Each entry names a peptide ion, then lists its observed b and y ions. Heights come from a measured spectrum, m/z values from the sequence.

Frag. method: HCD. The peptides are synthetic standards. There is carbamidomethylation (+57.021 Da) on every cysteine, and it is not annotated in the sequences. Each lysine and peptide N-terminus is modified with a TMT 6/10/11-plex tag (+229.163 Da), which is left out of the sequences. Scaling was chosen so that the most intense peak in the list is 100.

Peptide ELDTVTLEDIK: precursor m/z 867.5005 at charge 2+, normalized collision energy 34
picco 359.2128 int. 46 (b(1));
picco 376.2757 int. 50 (y(1));
picco 472.2969 int. 21 (b(2));
picco 489.3598 int. 100 (y(2));
picco 587.3238 int. 78 (b(3));
picco 604.3867 int. 21 (y(3));
picco 688.3715 int. 26 (b(4));
picco 733.4293 int. 17 (y(4));
picco 787.4399 int. 24 (b(5));
picco 846.5134 int. 15 (y(5));
picco 888.4876 int. 15 (b(6));
picco 947.5611 int. 21 (y(6));
picco 1001.5717 int. 5 (b(7));
picco 1046.6295 int. 6 (y(7));
picco 1130.6143 int. 8 (b(8));
picco 1147.6771 int. 16 (y(8));
picco 1245.6412 int. 21 (b(9));
picco 1262.7041 int. 5 (y(9));
picco 1358.7252 int. 3 (b(10));
picco 1375.7882 int. 4 (y(10))

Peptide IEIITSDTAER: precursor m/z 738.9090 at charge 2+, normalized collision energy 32
picco 175.1190 int. 61 (y(1));
picco 304.1616 int. 3 (y(2));
picco 343.2543 int. 44 (b(1));
picco 375.1987 int. 4 (y(3));
picco 472.2969 int. 52 (b(2));
picco 476.2463 int. 100 (y(4));
picco 585.3809 int. 31 (b(3));
picco 591.2733 int. 3 (y(5));
picco 678.3053 int. 5 (y(6));
picco 698.4650 int. 29 (b(4));
picco 779.3530 int. 13 (y(7));
picco 799.5127 int. 11 (b(5));
picco 886.5447 int. 3 (b(6));
picco 892.4371 int. 14 (y(8));
picco 1001.5717 int. 29 (b(7));
picco 1005.5211 int. 13 (y(9));
picco 1102.6193 int. 4 (b(8));
picco 1134.5637 int. 18 (y(10));
picco 1173.6565 int. 3 (b(9));
picco 1302.6990 int. 8 (b(10))

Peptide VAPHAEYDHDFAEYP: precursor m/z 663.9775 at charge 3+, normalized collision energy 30
picco 116.0706 int. 62 (y(1));
picco 279.1339 int. 24 (y(2));
picco 317.6974 int. 13 (b(4)^2);
picco 329.2386 int. 4 (b(1));
picco 353.2159 int. 6 (b(5)^2);
picco 400.2757 int. 11 (b(2));
picco 417.7372 int. 3 (b(6)^2);
picco 497.3285 int. 4 (b(3));
picco 499.2689 int. 1 (b(7)^2);
picco 556.7823 int. 8 (b(8)^2);
picco 625.3118 int. 11 (b(9)^2);
picco 626.2820 int. 4 (y(5));
picco 634.3874 int. 3 (b(4));
picco 682.8253 int. 58 (b(10)^2);
picco 705.4245 int. 3 (b(5));
picco 756.3595 int. 36 (b(11)^2);
picco 791.8781 int. 47 (b(12)^2);
picco 834.4671 int. 4 (b(6));
picco 856.3993 int. 100 (b(13)^2);
picco 937.9310 int. 12 (b(14)^2);
picco 997.5305 int. 2 (b(7));
picco 1112.5574 int. 6 (b(8))

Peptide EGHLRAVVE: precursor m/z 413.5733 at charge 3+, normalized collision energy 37
picco 148.0604 int. 32 (y(1));
picco 247.1288 int. 4 (y(2));
picco 277.1502 int. 9 (b(3)^2);
picco 333.6923 int. 2 (b(4)^2);
picco 359.2128 int. 8 (b(1));
picco 411.7428 int. 100 (b(5)^2);
picco 412.2429 int. 41 (y(7)^2);
picco 416.2343 int. 15 (b(2));
picco 417.2344 int. 4 (y(4));
picco 447.2614 int. 53 (b(6)^2);
picco 496.7956 int. 28 (b(7)^2);
picco 546.3298 int. 1 (b(8)^2);
picco 553.2932 int. 12 (b(3));
picco 573.3355 int. 2 (y(5));
picco 666.3773 int. 4 (b(4));
picco 686.4196 int. 3 (y(6))

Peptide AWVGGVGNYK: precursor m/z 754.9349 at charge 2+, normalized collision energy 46
picco 301.2073 int. 100 (b(1));
picco 376.2757 int. 21 (y(1));
picco 487.2866 int. 42 (b(2));
picco 539.3391 int. 9 (y(2));
picco 586.3550 int. 10 (b(3));
picco 643.3765 int. 10 (b(4));
picco 653.3820 int. 3 (y(3));
picco 700.3979 int. 13 (b(5));
picco 710.4034 int. 8 (y(4));
picco 799.4664 int. 2 (b(6));
picco 809.4719 int. 1 (y(5));
picco 856.4879 int. 2 (b(7));
picco 866.4933 int. 2 (y(6));
picco 923.5148 int. 4 (y(7));
picco 970.5308 int. 1 (b(8));
picco 1022.5832 int. 2 (y(8))

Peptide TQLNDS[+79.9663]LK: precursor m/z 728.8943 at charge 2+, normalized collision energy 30
picco 331.2179 int. 35 (b(1));
picco 376.2757 int. 67 (y(1));
picco 459.2765 int. 40 (b(2));
picco 489.3598 int. 93 (y(2));
picco 572.3605 int. 34 (b(3));
picco 656.3582 int. 48 (y(3));
picco 686.4034 int. 29 (b(4));
picco 771.3851 int. 6 (y(4));
picco 801.4304 int. 100 (b(5));
picco 885.4280 int. 12 (y(5));
picco 998.5121 int. 7 (y(6))

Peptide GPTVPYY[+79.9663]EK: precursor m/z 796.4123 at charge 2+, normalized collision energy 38
picco 287.1917 int. 46 (b(1));
picco 376.2757 int. 45 (y(1));
picco 384.2444 int. 5 (b(2));
picco 485.2921 int. 69 (b(3));
picco 504.7357 int. 10 (y(5)^2);
picco 505.3183 int. 16 (y(2));
picco 584.3605 int. 100 (b(4));
picco 748.3480 int. 8 (y(3));
picco 844.4766 int. 5 (b(6));
picco 911.4113 int. 5 (y(4));
picco 1008.4641 int. 90 (y(5));
picco 1087.5062 int. 2 (b(7));
picco 1107.5325 int. 6 (y(6));
picco 1216.5488 int. 3 (b(8));
picco 1305.6329 int. 3 (y(8))